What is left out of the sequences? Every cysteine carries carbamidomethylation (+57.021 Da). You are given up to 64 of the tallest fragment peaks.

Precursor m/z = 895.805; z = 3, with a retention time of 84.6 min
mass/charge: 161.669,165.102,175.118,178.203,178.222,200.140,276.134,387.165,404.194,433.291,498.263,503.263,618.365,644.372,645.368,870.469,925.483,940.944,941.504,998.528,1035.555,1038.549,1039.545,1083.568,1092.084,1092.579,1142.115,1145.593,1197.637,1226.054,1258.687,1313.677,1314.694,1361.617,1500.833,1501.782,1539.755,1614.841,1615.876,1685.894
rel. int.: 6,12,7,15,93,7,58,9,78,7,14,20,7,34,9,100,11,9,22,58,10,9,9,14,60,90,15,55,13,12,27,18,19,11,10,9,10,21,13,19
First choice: FQQVPTDALANK[+114.0429]LFGAPEPSTIAR (near certain)
PTMs: a diglycine remnant of ubiquitin on K12 | Chemical formula: C120H189N33O37 | Theoretical neutral mass: 2684.3922 Da | Share of listed intensity explained: 67% | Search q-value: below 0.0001 | Precursor neutral mass: 2684.393 Da | Residues whose order the peaks leave open: F1-Q2, P5-L9, P17-E18, P19-A23
Explained peaks: y1 = 175.118, b2 = 276.134, b3-NH3 = 387.165, b3 = 404.194, b4 = 503.263, y6 = 644.372, y8 = 870.469, y9 = 941.504, y10 = 998.528, y20-NH3++ = 1083.568, y20++ = 1092.084, y20++ 13C = 1092.579, y11 = 1145.593, y12 = 1258.687, y13 = 1500.833, y14 = 1614.841, y15 = 1685.894

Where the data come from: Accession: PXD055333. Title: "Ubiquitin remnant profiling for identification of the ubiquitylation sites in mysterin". Material from Homo sapiens was analysed. Sample conditions: strain: HEK293T; material: cells; extract: K-ε-GG ubiquitin remnant peptide enrichment. Enzyme: trypsin. Note that the data were acquired on Orbitrap Fusion Lumos with HCD fragmentation.